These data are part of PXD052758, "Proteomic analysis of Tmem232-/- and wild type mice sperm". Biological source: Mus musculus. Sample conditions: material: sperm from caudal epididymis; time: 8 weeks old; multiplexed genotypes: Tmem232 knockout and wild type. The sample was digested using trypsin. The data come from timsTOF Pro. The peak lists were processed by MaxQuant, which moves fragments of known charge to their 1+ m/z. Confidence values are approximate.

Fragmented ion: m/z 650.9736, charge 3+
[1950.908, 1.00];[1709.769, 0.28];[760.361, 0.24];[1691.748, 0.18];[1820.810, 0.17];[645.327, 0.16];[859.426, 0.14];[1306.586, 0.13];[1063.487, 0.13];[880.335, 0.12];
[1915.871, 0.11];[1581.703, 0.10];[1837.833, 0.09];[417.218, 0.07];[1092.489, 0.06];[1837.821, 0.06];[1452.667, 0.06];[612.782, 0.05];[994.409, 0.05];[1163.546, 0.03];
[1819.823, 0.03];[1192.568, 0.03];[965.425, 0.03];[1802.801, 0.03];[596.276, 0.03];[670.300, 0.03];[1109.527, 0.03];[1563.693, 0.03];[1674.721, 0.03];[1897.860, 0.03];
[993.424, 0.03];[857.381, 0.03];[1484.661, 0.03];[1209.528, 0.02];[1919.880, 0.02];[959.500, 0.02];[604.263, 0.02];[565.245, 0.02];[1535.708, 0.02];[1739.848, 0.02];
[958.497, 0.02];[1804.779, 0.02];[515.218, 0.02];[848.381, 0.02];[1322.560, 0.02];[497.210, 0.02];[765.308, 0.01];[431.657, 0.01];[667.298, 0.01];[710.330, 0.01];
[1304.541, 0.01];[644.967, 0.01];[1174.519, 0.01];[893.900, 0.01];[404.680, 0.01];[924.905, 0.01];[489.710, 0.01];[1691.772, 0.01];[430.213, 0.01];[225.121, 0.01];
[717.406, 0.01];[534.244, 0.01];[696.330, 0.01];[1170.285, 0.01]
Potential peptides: {"LQQELDDLVVDLDNQR, carrying a calcium ion in place of two protons (+37.947 Da) at an undetermined site": "90%"}
Neutral mass: 1949.899 Da
Marked peaks:
mz,ion
1950.908,prec
1709.769,y14
760.361,y6
1691.748,y14-H2O
1820.810,y15-NH3
645.327,y5
859.426,y7
1306.586,b11
880.335,b7
1581.703,y13
417.218,y3
1092.489,b9
1837.821,y15
1452.667,y12
612.782,y10^2
1819.823,y15-H2O
965.425,a8
670.300,y11^2
1563.693,y13-H2O
993.424,b8
604.263,y10-NH3^2
958.497,y8
515.218,y4-NH3
1322.560,y11-NH3
710.330,b6-NH3
644.967,prec-H2O^3
1174.519,b10-NH3
430.213,y7^2
225.121,b2-NH3